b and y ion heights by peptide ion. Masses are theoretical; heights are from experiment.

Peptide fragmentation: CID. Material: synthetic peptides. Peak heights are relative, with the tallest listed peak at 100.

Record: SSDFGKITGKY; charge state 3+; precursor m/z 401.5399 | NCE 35
175.071: 14 = b2
182.081: 3 = y1
234.626: 4 = y4(2+)
290.098: 4 = b3
291.168: 5 = y5(2+)
311.645: 1 = b6(2+)
367.198: 8 = y3
368.187: 2 = b7(2+)
383.727: 11 = y7(2+)
418.711: 2 = b8(2+)
437.167: 1 = b4
457.261: 28 = y8(2+)
468.245: 11 = y4
511.269: 1 = b10(2+)
514.774: 100 = y9(2+)
558.290: 17 = y10(2+)
581.329: 3 = y5
622.283: 4 = b6

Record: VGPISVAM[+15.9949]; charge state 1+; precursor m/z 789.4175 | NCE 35
237.090: 12 = y2
254.150: 2 = b3
336.159: 8 = y3
367.234: 17 = b4
423.191: 49 = y4
454.266: 20 = b5
536.275: 3 = y5
553.334: 87 = b6
624.372: 82 = b7
633.328: 100 = y6
690.349: 10 = y7

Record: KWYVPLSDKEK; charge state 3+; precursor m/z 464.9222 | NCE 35
147.113: 9 = y1
158.094: 4 = b2(2+)
202.629: 4 = y3(2+)
260.142: 2 = y4(2+)
276.155: 4 = y2
303.658: 11 = y5(2+)
315.182: 4 = b2
337.687: 19 = b5(2+)
394.229: 4 = b6(2+)
404.250: 13 = y3
408.727: 51 = y7(2+)
437.745: 6 = b7(2+)
458.261: 2 = y8(2+)
478.245: 9 = b3
519.277: 13 = y4
539.793: 6 = y9(2+)
559.306: 9 = b9(2+)
577.313: 70 = b4
606.309: 77 = y5
623.827: 43 = b10(2+)
632.832: 100 = y10(2+)
674.366: 6 = b5
719.393: 11 = y6
787.450: 6 = b6
816.446: 26 = y7
915.515: 4 = y8
989.509: 2 = b8

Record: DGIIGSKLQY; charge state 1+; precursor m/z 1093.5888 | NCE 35
399.224: 3 = b4
423.224: 2 = y3
456.245: 4 = b5
543.277: 11 = b6
551.319: 14 = y4
638.351: 11 = y5
671.372: 18 = b7
695.372: 39 = y6
784.456: 99 = b8
808.456: 29 = y7
912.515: 100 = b9
921.540: 5 = y8
978.562: 86 = y9

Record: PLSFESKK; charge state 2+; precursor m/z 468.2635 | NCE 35
147.113: 5 = y1
211.144: 20 = b2
275.208: 1 = y2
298.176: 7 = b3
362.240: 8 = y3
363.195: 4 = y6(2+)
395.211: 1 = b7(2+)
419.737: 7 = y7(2+)
445.245: 2 = b4
491.282: 6 = y4
574.287: 7 = b5
638.351: 9 = y5
661.319: 3 = b6
725.383: 100 = y6
789.414: 19 = b7
838.467: 14 = y7

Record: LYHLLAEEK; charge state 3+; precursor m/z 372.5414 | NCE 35
238.621: 1 = y4(2+)
264.152: 1 = b4(2+)
276.155: 7 = y2
277.155: 2 = b2
295.163: 3 = y5(2+)
320.694: 5 = b5(2+)
351.705: 2 = y6(2+)
356.213: 1 = b6(2+)
405.198: 3 = y3
414.214: 6 = b3
420.235: 12 = y7(2+)
476.235: 23 = y4
501.766: 100 = y8(2+)
527.298: 7 = b4
589.319: 4 = y5
640.382: 2 = b5
702.403: 4 = y6
711.419: 1 = b6

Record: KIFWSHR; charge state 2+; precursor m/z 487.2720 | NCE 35
175.119: 12 = y1
242.186: 9 = b2
288.171: 2 = b4(2+)
312.178: 4 = y2
366.682: 7 = y5(2+)
389.255: 7 = b3
399.210: 17 = y3
400.216: 6 = b6(2+)
423.224: 31 = y6(2+)
575.334: 4 = b4
585.289: 32 = y4
662.366: 2 = b5
732.358: 100 = y5
799.425: 15 = b6
845.442: 44 = y6

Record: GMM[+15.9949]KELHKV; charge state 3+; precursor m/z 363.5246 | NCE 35
189.069: 11 = b2
192.124: 4 = y3(2+)
246.181: 9 = y2
248.666: 52 = y4(2+)
297.125: 3 = b5(2+)
313.187: 2 = y5(2+)
336.105: 9 = b3
353.667: 5 = b6(2+)
377.235: 9 = y6(2+)
383.240: 22 = y3
422.196: 4 = b7(2+)
450.752: 100 = y7(2+)
464.200: 6 = b4
486.244: 24 = b8(2+)
496.324: 15 = y4
516.272: 9 = y8(2+)
593.242: 14 = b5
625.367: 2 = y5
706.326: 1 = b6

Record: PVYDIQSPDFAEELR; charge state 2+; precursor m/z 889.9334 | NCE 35
288.203: 3 = y2
360.192: 4 = b3
417.246: 4 = y3
475.219: 35 = b4
546.288: 7 = y4
588.303: 23 = b5
617.325: 7 = y5
716.361: 34 = b6
764.394: 12 = y6
791.873: 12 = y13(2+)
803.393: 27 = b7
879.421: 2 = y7
976.473: 88 = y8
1015.473: 6 = b9
1063.505: 100 = y9
1162.542: 4 = b10
1191.564: 64 = y10
1233.579: 4 = b11
1304.648: 21 = y11
1362.621: 4 = b12
1419.675: 12 = y12
1491.664: 4 = b13
1582.738: 11 = y13
1604.748: 4 = b14

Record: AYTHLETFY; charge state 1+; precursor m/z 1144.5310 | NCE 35
473.214: 7 = b4
586.298: 27 = b5
672.324: 2 = y5
715.341: 40 = b6
809.383: 10 = y6
816.389: 41 = b7
910.430: 9 = y7
963.457: 100 = b8